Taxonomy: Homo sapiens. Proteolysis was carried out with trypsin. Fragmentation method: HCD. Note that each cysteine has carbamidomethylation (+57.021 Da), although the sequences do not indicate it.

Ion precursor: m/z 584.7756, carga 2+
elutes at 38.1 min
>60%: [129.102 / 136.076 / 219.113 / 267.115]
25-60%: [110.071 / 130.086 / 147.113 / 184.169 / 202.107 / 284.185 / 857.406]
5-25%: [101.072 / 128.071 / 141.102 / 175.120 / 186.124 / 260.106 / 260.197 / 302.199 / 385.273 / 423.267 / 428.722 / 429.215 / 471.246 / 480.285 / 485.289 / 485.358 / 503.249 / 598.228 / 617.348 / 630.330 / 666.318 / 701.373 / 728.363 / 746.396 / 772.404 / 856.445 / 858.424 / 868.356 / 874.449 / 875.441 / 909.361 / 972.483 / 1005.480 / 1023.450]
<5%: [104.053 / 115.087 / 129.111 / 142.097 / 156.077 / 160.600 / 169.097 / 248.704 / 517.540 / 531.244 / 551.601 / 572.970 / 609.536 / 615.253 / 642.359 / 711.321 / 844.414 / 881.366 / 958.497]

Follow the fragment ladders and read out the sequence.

Neutral precursor mass: 1167.537 Da, from m/z 584.7756 at charge 2+.

Beginning at water plus a proton (19.018), read the y ions from the C-terminus:
y1 147.113: +128.095 = K
y2 260.197: +113.084 = L/I
y3 423.267: +163.070 = Y
y4 480.285: +57.018 = G
y5 617.348: +137.063 = H
y6 746.396: +129.048 = E
y7 874.449: +128.053 = Q
y8 1005.480: +131.031 = M
Subtract the last y ion from the whole peptide (MH+): 163.06 = Y

YMQEHGYLK is the matched peptide, and its calculated mass is 1167.538 Da. Note that the steps do not separate L from I.

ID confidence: 99%
Annotation: 101.07 = imm(Q), 104.05 = imm(M), 110.07 = imm(H), 129.10 = y1-H2O, 130.09 = y1-NH3, 136.08 = imm(Y), 147.11 = y1, 260.11 = int. MQ, 260.20 = y2, 267.12 = a2, 423.27 = y3, 428.72 = y7-H2O^2, 429.22 = y7-NH3^2, 480.29 = y4, 503.25 = y8^2, 617.35 = y5, 728.36 = y6-H2O, 746.40 = y6, 856.45 = y7-H2O, 857.41 = y7-NH3, 874.45 = y7, 881.37 = a7, 909.36 = b7, 1005.48 = y8